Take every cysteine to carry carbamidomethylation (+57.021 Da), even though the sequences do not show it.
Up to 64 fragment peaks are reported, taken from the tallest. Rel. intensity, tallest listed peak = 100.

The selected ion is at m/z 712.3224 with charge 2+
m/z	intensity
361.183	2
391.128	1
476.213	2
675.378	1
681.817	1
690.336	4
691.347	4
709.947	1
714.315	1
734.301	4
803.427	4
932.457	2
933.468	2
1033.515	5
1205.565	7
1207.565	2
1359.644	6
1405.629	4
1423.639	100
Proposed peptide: AM[Oxidation]GDTEIK[hydroxyisobutyryl]DGER [strong]
PTMs: oxidation on M2 and hydroxyisobutyrylation on K8 | Precursor mass error: +0.4 ppm | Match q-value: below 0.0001 | From protein: Coatomer subunit beta' (Copb2, O55029) | Organism: Mus musculus | Precursor neutral mass: 1422.630 Da | Residues whose order the peaks leave open: A1-M2, G3-D4, T5-E6, G10-R12
Peaks accounted for:
* 361.183 = y3
* 391.128 = b4
* 476.213 = y4
* 690.336 = y5
* 734.301 = b7
* 803.427 = y6
* 1033.515 = y8
* 1205.565 = y10
* 1423.639 = parent

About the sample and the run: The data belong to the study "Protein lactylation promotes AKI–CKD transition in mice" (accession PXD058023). The sample is from Mus musculus. The sample: material: kidney. Digestion protease: trypsin. Instrument used: timsTOF Pro. Charge deconvolution was applied to those fragments whose charge was readable.